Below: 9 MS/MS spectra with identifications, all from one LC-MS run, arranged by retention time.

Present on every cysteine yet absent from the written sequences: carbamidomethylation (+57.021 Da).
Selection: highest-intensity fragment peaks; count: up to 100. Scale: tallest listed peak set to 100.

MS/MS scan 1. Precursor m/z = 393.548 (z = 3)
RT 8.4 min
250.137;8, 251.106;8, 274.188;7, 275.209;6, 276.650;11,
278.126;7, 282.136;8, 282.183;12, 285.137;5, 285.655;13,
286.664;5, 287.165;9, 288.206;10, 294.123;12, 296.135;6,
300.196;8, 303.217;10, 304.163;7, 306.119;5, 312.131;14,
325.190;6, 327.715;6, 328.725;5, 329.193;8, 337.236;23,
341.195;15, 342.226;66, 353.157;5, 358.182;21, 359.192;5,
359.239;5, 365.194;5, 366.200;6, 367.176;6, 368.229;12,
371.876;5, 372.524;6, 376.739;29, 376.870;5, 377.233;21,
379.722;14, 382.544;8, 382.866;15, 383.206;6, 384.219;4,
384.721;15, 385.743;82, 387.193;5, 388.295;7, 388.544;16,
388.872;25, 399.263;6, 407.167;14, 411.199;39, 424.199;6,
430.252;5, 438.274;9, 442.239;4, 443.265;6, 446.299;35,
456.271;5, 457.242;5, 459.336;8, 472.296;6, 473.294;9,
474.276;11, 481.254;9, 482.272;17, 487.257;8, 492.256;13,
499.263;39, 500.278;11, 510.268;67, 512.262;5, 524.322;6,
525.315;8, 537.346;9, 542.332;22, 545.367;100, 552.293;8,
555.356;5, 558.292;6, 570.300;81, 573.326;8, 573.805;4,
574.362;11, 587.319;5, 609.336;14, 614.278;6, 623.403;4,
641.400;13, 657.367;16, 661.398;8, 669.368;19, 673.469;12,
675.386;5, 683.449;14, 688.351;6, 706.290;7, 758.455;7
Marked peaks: y3 (341.195); y4 (442.239); y5 (499.263); y5^2 (250.137); y6 (570.300); y6^2 (285.655); y7 (669.368); y8^2 (384.721); b3 (312.131); b4 (411.199); b5 (510.268); b6 (609.336); y5-H2O (481.254); y6-H2O (552.293); y6-H2O^2 (276.650); b3-H2O (294.123); b5-H2O (492.256); a4 (383.206); a5 (482.272); internal GTH-H2O (278.126); internal GTH (296.135); internal GTHG (353.157); internal AGTH (367.176)
Proposed sequence: SHSVVVAGTHGK, probability 99%
Mods: none
Intensity explained: 31%
Likely interfering peptide: NKVTVVK, charge 2, m/z 394.26; its peaks: b4 (443.265); y4 (446.299); b5 (542.332); y5 (545.367); b6 (641.400)

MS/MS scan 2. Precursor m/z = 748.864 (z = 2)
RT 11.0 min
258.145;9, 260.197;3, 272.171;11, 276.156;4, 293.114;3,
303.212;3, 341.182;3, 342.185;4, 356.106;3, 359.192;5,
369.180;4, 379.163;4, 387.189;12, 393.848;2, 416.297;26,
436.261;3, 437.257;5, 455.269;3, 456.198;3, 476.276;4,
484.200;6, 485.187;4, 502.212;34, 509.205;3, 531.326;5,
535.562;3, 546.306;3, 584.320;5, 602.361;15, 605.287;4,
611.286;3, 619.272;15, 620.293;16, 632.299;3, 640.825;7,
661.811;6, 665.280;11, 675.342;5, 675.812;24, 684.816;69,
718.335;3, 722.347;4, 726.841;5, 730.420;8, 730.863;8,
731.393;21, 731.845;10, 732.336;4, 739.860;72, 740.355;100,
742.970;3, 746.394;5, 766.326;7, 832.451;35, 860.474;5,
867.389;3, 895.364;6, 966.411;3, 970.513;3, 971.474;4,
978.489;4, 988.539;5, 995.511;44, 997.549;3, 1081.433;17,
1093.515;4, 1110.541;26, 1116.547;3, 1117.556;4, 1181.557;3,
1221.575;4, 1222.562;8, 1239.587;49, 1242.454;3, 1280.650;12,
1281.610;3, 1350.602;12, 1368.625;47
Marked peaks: y2 (260.197); y3 (416.297); y4 (531.326); y5 (602.361); y6 (731.393); y7 (832.451); y8 (995.511); y9 (1110.541); y10 (1239.587); y10^2 (620.293); y11 (1368.625); y11^2 (684.816); b2 (258.145); b3 (387.189); b4 (502.212); b5 (665.280); b6 (766.326); b7 (895.364); b8 (966.411); b9 (1081.433); b10^2 (619.272); b11 (1350.602); b11^2 (675.812); y8-NH3 (978.489); y9-NH3 (1093.515); y10-H2O (1221.575); y10-NH3 (1222.562); y10-H2O^2 (611.286); b3-H2O (369.180); b4-H2O (484.200); b4-NH3 (485.187); a3 (359.192); parent-H2O^2 (739.860); parent-NH3^2 (740.355)
Proposed sequence: KEEDYTEADRLK, probability 99%
Mods: none
Intensity explained: 79%

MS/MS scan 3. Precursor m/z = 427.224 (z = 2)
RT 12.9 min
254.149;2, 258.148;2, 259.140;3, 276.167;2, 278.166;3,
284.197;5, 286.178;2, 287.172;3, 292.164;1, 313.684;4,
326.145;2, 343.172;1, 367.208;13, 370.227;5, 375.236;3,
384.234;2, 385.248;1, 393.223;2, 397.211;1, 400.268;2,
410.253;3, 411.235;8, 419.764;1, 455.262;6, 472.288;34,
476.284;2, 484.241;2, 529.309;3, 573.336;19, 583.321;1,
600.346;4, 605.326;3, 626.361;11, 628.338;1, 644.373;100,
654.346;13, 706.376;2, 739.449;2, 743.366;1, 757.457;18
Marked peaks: y3 (375.236); y4 (476.284); y5 (605.326); y6 (706.376)
Proposed sequence: FTETSLR, probability 90%
Mods: none
Intensity explained: 3%

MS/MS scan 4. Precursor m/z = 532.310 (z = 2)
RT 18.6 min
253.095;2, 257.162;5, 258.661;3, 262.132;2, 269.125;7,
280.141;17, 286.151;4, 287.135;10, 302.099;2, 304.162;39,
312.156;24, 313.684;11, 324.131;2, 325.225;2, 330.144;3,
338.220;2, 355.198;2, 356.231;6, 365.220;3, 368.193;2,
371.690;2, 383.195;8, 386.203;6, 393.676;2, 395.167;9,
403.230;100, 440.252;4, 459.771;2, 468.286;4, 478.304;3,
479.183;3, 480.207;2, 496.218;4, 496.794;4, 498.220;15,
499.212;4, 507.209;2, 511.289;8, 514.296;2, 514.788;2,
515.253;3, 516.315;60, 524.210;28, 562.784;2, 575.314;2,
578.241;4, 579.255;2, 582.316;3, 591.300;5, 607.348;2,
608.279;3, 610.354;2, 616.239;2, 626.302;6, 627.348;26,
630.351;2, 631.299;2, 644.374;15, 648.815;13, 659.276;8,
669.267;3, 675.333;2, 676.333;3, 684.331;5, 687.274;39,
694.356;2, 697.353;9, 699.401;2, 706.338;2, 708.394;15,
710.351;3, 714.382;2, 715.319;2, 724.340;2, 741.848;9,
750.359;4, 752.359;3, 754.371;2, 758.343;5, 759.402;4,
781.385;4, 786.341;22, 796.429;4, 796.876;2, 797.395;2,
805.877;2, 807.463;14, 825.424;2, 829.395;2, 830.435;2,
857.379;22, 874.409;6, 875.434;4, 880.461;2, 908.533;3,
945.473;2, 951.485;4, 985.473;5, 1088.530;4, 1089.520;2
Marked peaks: y3 (365.220); y4 (478.304); y5 (607.348); y6 (708.394); y7 (807.463); y8^2 (468.286); y9^2 (496.794); b3 (257.162); b4 (356.231); b7 (699.401); y8-NH3^2 (459.771); b4-H2O (338.220); b5-NH3 (440.252)
Proposed sequence: AGKVTELFAK, probability 90%
Mods: none
Intensity explained: 9%
Likely interfering peptide: AHADEYVAKPVDADQLVER, charge 4, m/z 532.27; its peaks: b3 (280.141); y2 (304.162); b4 (395.167); y3 (403.230); y4 (516.315); b5 (524.210); y5 (644.374); b6 (687.274); y6 (759.402); b7 (786.341); y7 (830.435); b8 (857.379); y8 (945.473); b9 (985.473)

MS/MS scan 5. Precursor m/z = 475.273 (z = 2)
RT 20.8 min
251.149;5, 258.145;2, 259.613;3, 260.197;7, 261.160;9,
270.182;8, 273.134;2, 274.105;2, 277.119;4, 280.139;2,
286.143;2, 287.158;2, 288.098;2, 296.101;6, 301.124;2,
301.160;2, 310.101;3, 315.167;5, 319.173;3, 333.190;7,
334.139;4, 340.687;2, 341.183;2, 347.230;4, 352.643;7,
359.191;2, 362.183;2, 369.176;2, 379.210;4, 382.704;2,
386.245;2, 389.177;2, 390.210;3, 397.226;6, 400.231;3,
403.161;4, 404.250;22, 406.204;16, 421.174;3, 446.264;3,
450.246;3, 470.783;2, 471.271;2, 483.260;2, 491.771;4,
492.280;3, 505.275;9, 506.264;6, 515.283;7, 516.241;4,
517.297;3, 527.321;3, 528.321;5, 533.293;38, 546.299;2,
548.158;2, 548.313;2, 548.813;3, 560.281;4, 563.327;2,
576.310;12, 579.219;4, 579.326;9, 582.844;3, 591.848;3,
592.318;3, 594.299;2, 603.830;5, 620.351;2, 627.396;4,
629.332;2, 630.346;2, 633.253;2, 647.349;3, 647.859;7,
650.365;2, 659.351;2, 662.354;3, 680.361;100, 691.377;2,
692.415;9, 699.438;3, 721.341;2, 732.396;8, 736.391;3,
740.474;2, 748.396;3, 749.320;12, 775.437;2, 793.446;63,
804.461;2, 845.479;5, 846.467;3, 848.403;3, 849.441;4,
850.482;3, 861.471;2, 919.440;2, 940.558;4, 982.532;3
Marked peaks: y2 (260.197); y3 (347.230); y4 (404.250); y5 (533.293); y6 (680.361); y6^2 (340.687); y7 (793.446); y7^2 (397.226); b3 (270.182); y5-H2O (515.283); y5-H2O^2 (258.145); y6-H2O (662.354); y7-H2O (775.437); internal IF (261.160); internal EGS (274.105); internal FE (277.119); internal FEG (334.139); internal FEGS (421.174)
Proposed sequence: GVIFEGSLK, probability 99%
Mods: none
Intensity explained: 49%
Likely interfering peptide: GAAQLHLSQALEGK, charge 3, m/z 474.93; its peaks: y4 (446.264); y5 (517.297); y8 (845.479); y9 (982.532)

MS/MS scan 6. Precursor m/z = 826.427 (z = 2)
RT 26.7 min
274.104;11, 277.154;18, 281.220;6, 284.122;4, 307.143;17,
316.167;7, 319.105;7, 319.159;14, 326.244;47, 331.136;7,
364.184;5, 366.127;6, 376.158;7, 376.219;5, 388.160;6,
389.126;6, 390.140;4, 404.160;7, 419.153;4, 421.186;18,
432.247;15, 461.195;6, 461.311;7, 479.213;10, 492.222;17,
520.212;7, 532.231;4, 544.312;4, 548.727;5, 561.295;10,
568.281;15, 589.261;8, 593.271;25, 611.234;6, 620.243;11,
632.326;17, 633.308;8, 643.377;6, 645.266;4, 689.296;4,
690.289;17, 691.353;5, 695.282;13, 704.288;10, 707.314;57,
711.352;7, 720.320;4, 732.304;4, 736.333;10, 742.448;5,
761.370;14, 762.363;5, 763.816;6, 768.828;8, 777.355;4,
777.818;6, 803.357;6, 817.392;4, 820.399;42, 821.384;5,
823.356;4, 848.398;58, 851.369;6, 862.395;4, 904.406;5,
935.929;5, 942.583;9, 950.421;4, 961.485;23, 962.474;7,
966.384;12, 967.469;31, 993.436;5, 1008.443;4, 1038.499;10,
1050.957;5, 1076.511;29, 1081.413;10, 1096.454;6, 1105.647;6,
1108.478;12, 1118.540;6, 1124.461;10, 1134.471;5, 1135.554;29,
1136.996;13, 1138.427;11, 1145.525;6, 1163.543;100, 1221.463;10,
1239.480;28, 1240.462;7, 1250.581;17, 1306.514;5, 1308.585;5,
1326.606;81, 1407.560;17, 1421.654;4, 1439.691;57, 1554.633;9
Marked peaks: y3 (319.159); y4 (432.247); y6 (632.326); y7 (761.370); y8 (848.398); y9 (961.485); y10 (1076.511); y11 (1163.543); y12 (1326.606); y13 (1439.691); b3 (326.244); y11-H2O (1145.525); y12-H2O (1308.585); internal YSD (366.127); internal LYSD (479.213)
Proposed sequence: LVLYSDISEAELDGK, probability 99%
Mods: none
Intensity explained: 37%

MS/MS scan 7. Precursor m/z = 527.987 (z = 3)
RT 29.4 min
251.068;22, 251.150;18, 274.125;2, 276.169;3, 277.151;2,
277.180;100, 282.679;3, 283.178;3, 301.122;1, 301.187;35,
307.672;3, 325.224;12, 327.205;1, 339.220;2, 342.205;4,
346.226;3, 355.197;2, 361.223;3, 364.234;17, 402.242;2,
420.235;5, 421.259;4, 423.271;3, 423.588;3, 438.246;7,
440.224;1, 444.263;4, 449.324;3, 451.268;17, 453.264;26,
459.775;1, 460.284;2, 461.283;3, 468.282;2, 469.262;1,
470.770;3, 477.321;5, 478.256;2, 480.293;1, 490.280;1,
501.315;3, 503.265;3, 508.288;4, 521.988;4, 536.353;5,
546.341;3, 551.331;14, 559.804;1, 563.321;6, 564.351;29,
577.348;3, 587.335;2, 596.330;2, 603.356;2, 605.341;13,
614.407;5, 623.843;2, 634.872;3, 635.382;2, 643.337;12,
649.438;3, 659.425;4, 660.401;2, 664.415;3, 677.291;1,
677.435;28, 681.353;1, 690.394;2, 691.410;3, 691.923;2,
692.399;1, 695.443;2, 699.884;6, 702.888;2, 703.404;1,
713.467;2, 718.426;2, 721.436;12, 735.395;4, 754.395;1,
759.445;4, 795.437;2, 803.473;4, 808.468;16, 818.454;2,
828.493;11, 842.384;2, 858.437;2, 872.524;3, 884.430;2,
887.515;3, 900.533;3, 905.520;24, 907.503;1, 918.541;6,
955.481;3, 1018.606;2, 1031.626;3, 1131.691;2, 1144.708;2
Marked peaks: y3 (301.187); y4 (438.246); y5 (551.331); y5^2 (276.169); y6 (664.415); y7 (721.436); y7^2 (361.223); y8 (808.468); y9 (905.520); y9^2 (453.264); y10 (1018.606); y11 (1131.691); y12^2 (634.872); y12^3 (423.588); y13^3 (461.283); b4 (451.268); b5 (564.351); b5^2 (282.679); b6 (677.435); b6^2 (339.220); b9 (918.541); b9^2 (459.775); b10 (1031.626); b11 (1144.708); b14^2 (718.426); y3-H2O (283.178); y4-H2O (420.235); y9-H2O (887.515); y9-H2O^2 (444.263); b5-H2O (546.341); b6-H2O (659.425); b9-H2O (900.533); a4 (423.271); a5 (536.353); a6 (649.438); parent-H2O^3 (521.988); internal LH (251.150); internal IPSG (355.197); internal LHL (364.234); internal GILH (421.259); internal PSGIL (468.282); internal LHLI (477.321); internal PSGILH (605.341)
Proposed sequence: TVLHLIPSGILHPGK, probability 99%
Mods: none
Intensity explained: 55%

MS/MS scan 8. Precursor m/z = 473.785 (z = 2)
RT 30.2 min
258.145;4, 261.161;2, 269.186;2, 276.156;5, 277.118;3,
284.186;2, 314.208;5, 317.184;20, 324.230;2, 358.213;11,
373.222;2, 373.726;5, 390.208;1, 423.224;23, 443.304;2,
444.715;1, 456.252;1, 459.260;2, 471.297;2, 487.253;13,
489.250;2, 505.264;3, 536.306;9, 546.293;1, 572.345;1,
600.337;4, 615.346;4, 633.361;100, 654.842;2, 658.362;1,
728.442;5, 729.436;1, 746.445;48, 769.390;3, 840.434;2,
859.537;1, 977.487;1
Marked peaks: y2 (276.156); y3 (423.224); y4 (536.306); y5 (633.361); y5^2 (317.184); y6 (746.445); y6^2 (373.726); y7 (859.537); b3 (314.208); y2-H2O (258.145); y5-H2O (615.346); y6-H2O (728.442); internal LF (261.161); internal FE (277.118); internal LLP (324.230); internal PLF (358.213); internal LPLF (471.297); internal PLFE (487.253)
Proposed sequence: SLLPLFEK, probability 99%
Mods: none
Intensity explained: 88%

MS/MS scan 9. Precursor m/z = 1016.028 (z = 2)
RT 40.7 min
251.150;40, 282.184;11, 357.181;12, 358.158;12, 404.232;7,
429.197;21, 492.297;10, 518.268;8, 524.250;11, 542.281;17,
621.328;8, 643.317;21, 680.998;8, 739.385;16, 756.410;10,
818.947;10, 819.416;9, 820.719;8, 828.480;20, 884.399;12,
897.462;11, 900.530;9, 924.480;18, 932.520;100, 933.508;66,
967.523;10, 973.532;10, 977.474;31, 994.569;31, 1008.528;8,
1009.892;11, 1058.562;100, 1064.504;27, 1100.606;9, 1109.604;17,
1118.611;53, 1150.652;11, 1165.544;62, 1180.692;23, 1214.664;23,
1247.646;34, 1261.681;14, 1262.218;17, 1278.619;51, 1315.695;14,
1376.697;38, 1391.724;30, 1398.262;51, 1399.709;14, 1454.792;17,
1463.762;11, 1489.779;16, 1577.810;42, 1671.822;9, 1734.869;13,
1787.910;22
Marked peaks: y4 (492.297); y5 (621.328); y8 (932.520); y9 (1118.611); y10 (1247.646); y11 (1376.697); y12 (1489.779); b5 (542.281); y9-H2O (1100.606); internal AIDE (429.197)
Proposed sequence: IAIDELEEWPTLEGFIR, probability 90%
Mods: none
Intensity explained: 24%

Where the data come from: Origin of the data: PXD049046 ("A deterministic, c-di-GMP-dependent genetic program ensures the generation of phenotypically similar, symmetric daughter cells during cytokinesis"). Sample: Myxococcus xanthus. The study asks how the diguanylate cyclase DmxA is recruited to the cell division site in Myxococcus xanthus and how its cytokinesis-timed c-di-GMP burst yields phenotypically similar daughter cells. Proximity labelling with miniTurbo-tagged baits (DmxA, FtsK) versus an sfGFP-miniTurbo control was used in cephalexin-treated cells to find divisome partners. Experimental condition: material: cells; treatment: biotin 100 µM and cephalexin 35 µg/ml; time: 4 h; medium: 1% CTT liquid medium; extract: streptavidin enrichment of biotinylated proteins, on-bead tryptic digest. The protease here was trypsin. Mass spectrometer: Orbitrap Exploris 480. Fragmentation method: HCD.